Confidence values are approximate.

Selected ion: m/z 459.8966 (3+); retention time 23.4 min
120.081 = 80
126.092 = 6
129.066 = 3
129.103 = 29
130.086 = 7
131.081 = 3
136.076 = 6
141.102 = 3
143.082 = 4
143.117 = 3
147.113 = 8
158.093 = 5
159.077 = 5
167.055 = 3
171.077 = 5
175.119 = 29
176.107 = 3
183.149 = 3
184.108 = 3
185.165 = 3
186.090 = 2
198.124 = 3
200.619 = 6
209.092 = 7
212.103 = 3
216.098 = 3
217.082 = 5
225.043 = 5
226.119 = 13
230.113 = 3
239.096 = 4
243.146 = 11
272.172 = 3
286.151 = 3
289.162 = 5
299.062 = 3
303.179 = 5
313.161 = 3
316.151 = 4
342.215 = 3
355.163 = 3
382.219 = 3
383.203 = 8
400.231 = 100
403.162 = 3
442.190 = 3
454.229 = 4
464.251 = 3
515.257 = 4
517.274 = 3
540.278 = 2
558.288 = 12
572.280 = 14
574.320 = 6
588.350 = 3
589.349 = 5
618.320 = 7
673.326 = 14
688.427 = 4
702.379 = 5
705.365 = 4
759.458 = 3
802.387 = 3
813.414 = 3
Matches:
* NKTDVFTGDPQR, almost certain
Mods: none
Theoretical neutral mass: 1376.6684 Da
Error: -0.3 ppm
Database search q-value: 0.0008
Observed mass: 1376.668 Da
What each peak is:
120.081  immonium F
131.081  internal TG-CO
158.093  y(1)-NH3
159.077  internal TG
175.119  y(1)
200.619  y(3)^2+
217.082  internal TD
226.119  b(2)-NH3
230.113  b(4)^2+
243.146  b(2)
286.151  y(2)-NH3
303.179  y(2)
316.151  internal TDV
382.219  y(3)-H2O
383.203  y(3)-NH3
400.231  y(3)
442.190  b(4)-NH3
515.257  y(4)
540.278  b(5)-H2O
558.288  b(5)
572.280  y(5)
673.326  y(6)
705.365  b(6)
802.387  y(7)-H2O

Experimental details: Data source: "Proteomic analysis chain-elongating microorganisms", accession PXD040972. Cell pellets lysed by bead beating in TEAB/NaDOC/B-PER, TCA precipitation, reduction, alkylation, trypsin digestion, HLB SPE; nanoLC C18 (EASY-nLC 1200) with Q Exactive Plus Orbitrap, DDA top 10, label-free quantification. Enzyme used for proteolysis: trypsin. These are HCD spectra.